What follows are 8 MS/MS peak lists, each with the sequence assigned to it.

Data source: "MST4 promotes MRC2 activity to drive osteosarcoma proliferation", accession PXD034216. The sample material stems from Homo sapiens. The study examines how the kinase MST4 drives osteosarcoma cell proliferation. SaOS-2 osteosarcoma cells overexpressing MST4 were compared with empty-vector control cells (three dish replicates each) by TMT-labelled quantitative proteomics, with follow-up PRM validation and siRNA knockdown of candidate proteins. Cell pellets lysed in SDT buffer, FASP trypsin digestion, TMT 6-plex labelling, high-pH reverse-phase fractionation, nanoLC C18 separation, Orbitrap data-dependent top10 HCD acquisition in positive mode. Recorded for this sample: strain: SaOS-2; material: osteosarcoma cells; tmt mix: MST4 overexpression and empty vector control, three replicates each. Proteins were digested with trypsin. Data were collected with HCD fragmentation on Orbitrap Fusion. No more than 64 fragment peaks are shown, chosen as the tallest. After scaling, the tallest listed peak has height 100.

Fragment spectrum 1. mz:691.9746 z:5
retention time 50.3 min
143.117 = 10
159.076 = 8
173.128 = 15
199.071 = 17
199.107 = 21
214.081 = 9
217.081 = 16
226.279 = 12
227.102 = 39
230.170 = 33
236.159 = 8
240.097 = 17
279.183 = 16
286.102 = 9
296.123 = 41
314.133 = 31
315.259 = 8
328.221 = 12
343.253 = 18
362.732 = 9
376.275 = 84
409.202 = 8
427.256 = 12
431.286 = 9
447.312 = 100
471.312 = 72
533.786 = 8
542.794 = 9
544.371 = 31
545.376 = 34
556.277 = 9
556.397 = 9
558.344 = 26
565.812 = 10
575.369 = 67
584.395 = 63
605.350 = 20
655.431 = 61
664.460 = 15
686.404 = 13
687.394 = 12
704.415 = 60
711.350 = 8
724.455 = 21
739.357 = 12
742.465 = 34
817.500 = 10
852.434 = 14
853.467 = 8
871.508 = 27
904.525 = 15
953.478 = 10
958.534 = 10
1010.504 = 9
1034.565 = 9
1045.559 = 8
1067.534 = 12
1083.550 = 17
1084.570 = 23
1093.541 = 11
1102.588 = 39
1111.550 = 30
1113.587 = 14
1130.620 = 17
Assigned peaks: [(376.275, "y1+"), (447.312, "y2+"), (575.369, "y3+"), (704.415, "y4+"), (817.500, "y5+"), (904.525, "y6+"), (1130.620, "y8+"), (565.812, "y8++"), (343.253, "b1+"), (471.312, "b2+"), (584.395, "b3+"), (655.431, "b4+"), (742.465, "b5+"), (871.508, "b6+"), (958.534, "b7+"), (1045.559, "b8+"), (1102.588, "b9+"), (1084.570, "b18++"), (558.344, "y3-NH3+"), (686.404, "y4-H2O+"), (687.394, "y4-NH3+"), (1113.587, "y8-NH3+"), (724.455, "b5-H2O+"), (315.259, "a1+"), (556.397, "a3+"), (159.076, "internal AS"), (199.071, "internal SE-H2O"), (199.107, "internal TP"), (217.081, "internal SE"), (227.102, "internal PE"), (296.123, "internal PES-H2O"), (314.133, "internal PES"), (739.357, "internal PERPC(cam)V"), (230.170, "cleaved tag")]
Peptide: (tmt)-IQIASESSGIPERPC(cam)VLTGTPESIEQAK(tmt)
Conf.: 99%
Alternative assignments: -
PTMs: a TMT 6/10/11-plex tag on the N-terminus, carbamidomethylation on C15 and a TMT 6/10/11-plex tag on K28
Calculated monoisotopic mass: 3454.8383 Da
Intensity explained: 72%
Bond coverage: 17 of 27
Measured neutral mass: 3454.837 Da
Stretches of unproven order: I10-T18, G19-T20, P21-E22

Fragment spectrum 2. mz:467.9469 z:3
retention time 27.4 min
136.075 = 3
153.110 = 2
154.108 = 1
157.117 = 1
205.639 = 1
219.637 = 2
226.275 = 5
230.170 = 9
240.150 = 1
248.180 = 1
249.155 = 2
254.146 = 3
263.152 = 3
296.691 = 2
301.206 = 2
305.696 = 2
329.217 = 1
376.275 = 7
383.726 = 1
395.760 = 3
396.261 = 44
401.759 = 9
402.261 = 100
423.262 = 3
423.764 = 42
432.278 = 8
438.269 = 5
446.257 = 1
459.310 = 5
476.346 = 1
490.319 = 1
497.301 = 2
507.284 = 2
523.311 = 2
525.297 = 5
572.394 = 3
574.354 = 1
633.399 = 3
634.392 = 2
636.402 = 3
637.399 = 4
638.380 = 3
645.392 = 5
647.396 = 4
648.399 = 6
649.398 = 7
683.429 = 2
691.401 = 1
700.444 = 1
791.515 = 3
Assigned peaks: [(376.275, "y1+"), (523.311, "y2+"), (636.402, "y3+"), (301.206, "b1+"), (438.269, "b2+"), (219.637, "b2++"), (525.297, "b3+"), (263.152, "b3++"), (638.380, "b4+"), (383.726, "b5++"), (459.310, "y2-CH4SO+"), (572.394, "y3-CH4SO+"), (507.284, "b3-H2O+"), (254.146, "b3-H2O++"), (497.301, "a3+"), (230.170, "cleaved tag")]
Peptide: (tmt)-AHSIQIM(ox)K(tmt)
Conf.: 90%
Alternative assignments: -
PTMs: a TMT 6/10/11-plex tag on the N-terminus, oxidation on M7 and a TMT 6/10/11-plex tag on K8
Calculated monoisotopic mass: 1400.8216 Da
Intensity explained: 17%
Bond coverage: 7 of 7
Measured neutral mass: 1400.819 Da
Stretches of unproven order: none

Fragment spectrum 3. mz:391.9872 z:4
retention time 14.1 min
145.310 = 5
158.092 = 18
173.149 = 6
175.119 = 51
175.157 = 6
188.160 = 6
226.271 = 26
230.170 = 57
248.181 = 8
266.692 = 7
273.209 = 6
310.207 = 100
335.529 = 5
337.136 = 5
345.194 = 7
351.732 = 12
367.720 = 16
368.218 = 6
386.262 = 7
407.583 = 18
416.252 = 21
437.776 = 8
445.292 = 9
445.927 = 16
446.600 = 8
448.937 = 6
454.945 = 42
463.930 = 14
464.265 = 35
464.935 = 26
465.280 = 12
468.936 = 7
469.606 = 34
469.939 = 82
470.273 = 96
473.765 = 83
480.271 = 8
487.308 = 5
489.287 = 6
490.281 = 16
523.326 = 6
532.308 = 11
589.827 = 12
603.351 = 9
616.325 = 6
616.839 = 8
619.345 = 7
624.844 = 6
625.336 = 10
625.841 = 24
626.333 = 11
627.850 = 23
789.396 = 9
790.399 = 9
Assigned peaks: [(175.119, "y1+"), (266.692, "y2++"), (310.207, "y3++"), (367.720, "y4++"), (407.583, "y6+++"), (345.194, "b1+"), (351.732, "b2++"), (416.252, "b3++"), (473.765, "b4++"), (158.092, "y1-NH3+"), (230.170, "cleaved tag")]
Peptide: (tmt)-DK(tmt)EDSK(tmt)R
Conf.: 99%
Alternative assignments: -
PTMs: a TMT 6/10/11-plex tag on the N-terminus, a TMT 6/10/11-plex tag on K2 and a TMT 6/10/11-plex tag on K6
Calculated monoisotopic mass: 1563.9189 Da
Intensity explained: 37%
Bond coverage: 6 of 6
Measured neutral mass: 1563.920 Da
Stretches of unproven order: none

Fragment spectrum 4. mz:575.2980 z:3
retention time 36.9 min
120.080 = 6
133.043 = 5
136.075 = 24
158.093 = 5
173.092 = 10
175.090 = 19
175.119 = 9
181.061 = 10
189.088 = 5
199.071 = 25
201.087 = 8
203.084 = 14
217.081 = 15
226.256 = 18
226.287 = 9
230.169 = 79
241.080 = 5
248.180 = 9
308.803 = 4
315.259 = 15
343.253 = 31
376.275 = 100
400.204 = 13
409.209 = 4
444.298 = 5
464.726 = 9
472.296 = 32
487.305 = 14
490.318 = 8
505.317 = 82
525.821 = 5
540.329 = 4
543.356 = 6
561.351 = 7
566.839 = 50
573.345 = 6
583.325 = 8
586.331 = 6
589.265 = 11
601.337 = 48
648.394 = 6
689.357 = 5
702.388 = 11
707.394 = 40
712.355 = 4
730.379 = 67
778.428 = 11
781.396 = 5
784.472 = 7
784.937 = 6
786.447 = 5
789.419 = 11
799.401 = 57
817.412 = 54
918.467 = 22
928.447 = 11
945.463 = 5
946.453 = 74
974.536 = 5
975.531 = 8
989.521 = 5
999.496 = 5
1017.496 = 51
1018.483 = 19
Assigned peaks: [(376.275, "y1+"), (505.317, "y2+"), (707.394, "y4+"), (778.428, "y5+"), (343.253, "b1+"), (472.296, "b2+"), (601.337, "b3+"), (730.379, "b4+"), (817.412, "b5+"), (946.453, "b6+"), (1017.496, "b7+"), (487.305, "y2-H2O+"), (583.325, "b3-H2O+"), (799.401, "b5-H2O+"), (928.447, "b6-H2O+"), (315.259, "a1+"), (444.298, "a2+"), (573.345, "a3+"), (702.388, "a4+"), (789.419, "a5+"), (173.092, "internal EA-CO"), (175.090, "internal AM-CO"), (189.088, "internal ES-CO"), (199.071, "internal ES-H2O"), (201.087, "internal EA"), (203.084, "internal AM"), (217.081, "internal ES"), (230.169, "cleaved tag")]
Peptide: (tmt)-IEEESEAMAEK(tmt)
Conf.: 99%
Alternative assignments: -
PTMs: a TMT 6/10/11-plex tag on the N-terminus and a TMT 6/10/11-plex tag on K11
Calculated monoisotopic mass: 1722.8752 Da
Intensity explained: 73%
Bond coverage: 9 of 10
Measured neutral mass: 1722.872 Da
Stretches of unproven order: M8-A9

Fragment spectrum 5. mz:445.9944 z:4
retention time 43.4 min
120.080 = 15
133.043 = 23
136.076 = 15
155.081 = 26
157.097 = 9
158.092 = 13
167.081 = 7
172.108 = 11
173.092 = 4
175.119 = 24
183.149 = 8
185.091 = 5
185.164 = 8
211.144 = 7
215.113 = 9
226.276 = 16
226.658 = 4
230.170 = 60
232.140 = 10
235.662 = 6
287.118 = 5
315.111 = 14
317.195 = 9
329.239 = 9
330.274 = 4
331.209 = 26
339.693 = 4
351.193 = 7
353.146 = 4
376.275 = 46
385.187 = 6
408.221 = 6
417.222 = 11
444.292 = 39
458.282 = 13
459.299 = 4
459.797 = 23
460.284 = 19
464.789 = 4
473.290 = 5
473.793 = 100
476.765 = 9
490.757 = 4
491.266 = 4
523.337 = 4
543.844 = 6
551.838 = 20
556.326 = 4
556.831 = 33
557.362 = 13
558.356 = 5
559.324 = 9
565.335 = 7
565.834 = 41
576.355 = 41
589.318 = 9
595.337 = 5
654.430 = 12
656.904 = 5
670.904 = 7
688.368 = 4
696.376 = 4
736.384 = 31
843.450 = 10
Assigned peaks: [(175.119, "y1+"), (317.195, "y3+"), (559.324, "y5+"), (688.368, "y6+"), (458.282, "b2+"), (595.337, "b3+"), (696.376, "b4+"), (843.450, "b5+"), (490.757, "b6++"), (408.221, "b8+++"), (158.092, "y1-NH3+"), (339.693, "b4-H2O++"), (120.080, "Imm-F"), (230.170, "cleaved tag")]
Peptide: (tmt)-LDHTFHLELEAAR
Conf.: 90%
Alternative assignments: -
PTMs: a TMT 6/10/11-plex tag on the N-terminus
Calculated monoisotopic mass: 1779.9471 Da
Intensity explained: 19%
Bond coverage: 9 of 12
Measured neutral mass: 1779.948 Da
Stretches of unproven order: L1-D2, L9-E10

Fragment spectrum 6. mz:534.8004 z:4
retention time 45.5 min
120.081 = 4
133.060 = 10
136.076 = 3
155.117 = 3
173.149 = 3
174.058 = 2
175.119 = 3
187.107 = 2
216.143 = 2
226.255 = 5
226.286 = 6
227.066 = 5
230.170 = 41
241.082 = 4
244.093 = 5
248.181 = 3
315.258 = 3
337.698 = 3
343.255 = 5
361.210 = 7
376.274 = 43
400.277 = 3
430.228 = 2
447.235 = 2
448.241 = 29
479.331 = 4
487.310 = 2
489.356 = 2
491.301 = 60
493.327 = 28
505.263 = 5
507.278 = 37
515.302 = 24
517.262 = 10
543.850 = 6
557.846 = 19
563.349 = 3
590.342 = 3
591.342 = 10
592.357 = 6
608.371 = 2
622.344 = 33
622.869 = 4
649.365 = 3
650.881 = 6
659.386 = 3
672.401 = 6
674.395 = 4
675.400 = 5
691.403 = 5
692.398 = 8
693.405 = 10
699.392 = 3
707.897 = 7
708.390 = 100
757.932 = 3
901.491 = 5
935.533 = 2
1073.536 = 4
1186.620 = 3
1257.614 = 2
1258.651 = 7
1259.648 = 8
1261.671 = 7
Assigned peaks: [(376.274, "y1+"), (491.301, "y2+"), (622.344, "y3+"), (361.210, "y4++"), (447.235, "y6++"), (343.255, "b1+"), (400.277, "b2+"), (515.302, "b3+"), (493.327, "b5++"), (557.846, "b6++"), (650.881, "b8++"), (708.390, "b9++"), (757.932, "b10++"), (699.392, "b9-H2O++"), (315.258, "a1+"), (487.310, "a3+"), (230.170, "cleaved tag")]
Peptide: (tmt)-LGDLK(tmt)EEGDVMDK(tmt)
Conf.: 99%
Alternative assignments: -
PTMs: a TMT 6/10/11-plex tag on the N-terminus, a TMT 6/10/11-plex tag on K5 and a TMT 6/10/11-plex tag on K13
Calculated monoisotopic mass: 2135.1753 Da
Intensity explained: 58%
Bond coverage: 11 of 12
Measured neutral mass: 2135.172 Da
Stretches of unproven order: L4-K5

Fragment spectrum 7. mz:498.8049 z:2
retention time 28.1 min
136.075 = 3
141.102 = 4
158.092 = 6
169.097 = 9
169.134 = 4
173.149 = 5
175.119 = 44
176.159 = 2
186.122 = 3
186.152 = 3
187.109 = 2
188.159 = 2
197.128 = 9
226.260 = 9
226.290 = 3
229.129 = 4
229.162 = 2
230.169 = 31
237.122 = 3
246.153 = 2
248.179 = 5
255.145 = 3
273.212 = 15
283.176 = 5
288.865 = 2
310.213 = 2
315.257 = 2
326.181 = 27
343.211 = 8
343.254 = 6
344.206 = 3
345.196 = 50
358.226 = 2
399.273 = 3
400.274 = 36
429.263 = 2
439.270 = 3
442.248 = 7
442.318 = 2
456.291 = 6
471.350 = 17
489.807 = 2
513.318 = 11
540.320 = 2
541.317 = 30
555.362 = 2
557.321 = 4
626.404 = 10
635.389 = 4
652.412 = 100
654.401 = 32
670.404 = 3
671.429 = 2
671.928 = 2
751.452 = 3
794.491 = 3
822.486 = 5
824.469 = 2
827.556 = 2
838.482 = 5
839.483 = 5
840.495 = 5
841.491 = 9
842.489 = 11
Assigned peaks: [(175.119, "y1+"), (246.153, "y2+"), (343.211, "y3+"), (456.291, "y4+"), (555.362, "y5+"), (652.412, "y6+"), (345.196, "b1+"), (442.248, "b2+"), (541.317, "b3+"), (654.401, "b4+"), (751.452, "b5+"), (822.486, "b6+"), (158.092, "y1-NH3+"), (229.129, "y2-NH3+"), (326.181, "y3-NH3+"), (439.270, "y4-NH3+"), (635.389, "y6-NH3+"), (513.318, "a3+"), (626.404, "a4+"), (794.491, "a6+"), (141.102, "internal PA-CO"), (169.097, "internal PA"), (169.134, "internal PV-CO"), (197.128, "internal PV"), (310.213, "internal PVL"), (230.169, "cleaved tag")]
Peptide: (tmt)-DPVLPAR
Conf.: 99%
Alternative assignments: -
PTMs: a TMT 6/10/11-plex tag on the N-terminus
Calculated monoisotopic mass: 995.5967 Da
Intensity explained: 68%
Bond coverage: 6 of 6
Measured neutral mass: 995.595 Da
Stretches of unproven order: none

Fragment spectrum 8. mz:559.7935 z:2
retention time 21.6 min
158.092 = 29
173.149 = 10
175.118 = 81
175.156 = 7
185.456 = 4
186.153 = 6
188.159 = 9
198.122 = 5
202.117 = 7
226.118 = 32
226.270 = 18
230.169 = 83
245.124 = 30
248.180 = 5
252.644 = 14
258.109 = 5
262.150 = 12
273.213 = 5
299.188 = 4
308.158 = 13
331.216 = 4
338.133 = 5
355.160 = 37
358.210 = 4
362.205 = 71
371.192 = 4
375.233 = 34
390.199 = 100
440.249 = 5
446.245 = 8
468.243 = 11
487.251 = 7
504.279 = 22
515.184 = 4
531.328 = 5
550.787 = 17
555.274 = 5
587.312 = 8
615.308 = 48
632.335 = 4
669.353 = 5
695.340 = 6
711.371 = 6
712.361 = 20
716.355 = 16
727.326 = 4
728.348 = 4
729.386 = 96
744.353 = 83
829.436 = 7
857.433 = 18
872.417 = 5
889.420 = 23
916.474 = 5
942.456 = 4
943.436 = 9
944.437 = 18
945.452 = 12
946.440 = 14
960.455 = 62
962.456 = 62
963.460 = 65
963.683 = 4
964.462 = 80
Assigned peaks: [(175.118, "y1+"), (262.150, "y2+"), (375.233, "y3+"), (504.279, "y4+"), (252.644, "y4++"), (632.335, "y5+"), (729.386, "y6+"), (390.199, "b1+"), (487.251, "b2+"), (615.308, "b3+"), (744.353, "b4+"), (857.433, "b5+"), (158.092, "y1-NH3+"), (245.124, "y2-NH3+"), (358.210, "y3-NH3+"), (308.158, "y5-NH3++"), (711.371, "y6-H2O+"), (712.361, "y6-NH3+"), (727.326, "b4-NH3+"), (362.205, "a1+"), (587.312, "a3+"), (716.355, "a4+"), (829.436, "a5+"), (550.787, "parent-H2O++"), (198.122, "internal PQ-CO"), (226.118, "internal PQ"), (258.109, "internal QE"), (355.160, "internal PQE"), (371.192, "internal QEL"), (468.243, "internal PQEL"), (555.274, "internal PQELS"), (230.169, "cleaved tag")]
Peptide: (tmt)-C(cam)PQELSR
Conf.: 99%
Alternative assignments: -
PTMs: a TMT 6/10/11-plex tag on the N-terminus and carbamidomethylation on C1
Calculated monoisotopic mass: 1117.5753 Da
Intensity explained: 66%
Bond coverage: 6 of 6
Measured neutral mass: 1117.572 Da
Stretches of unproven order: none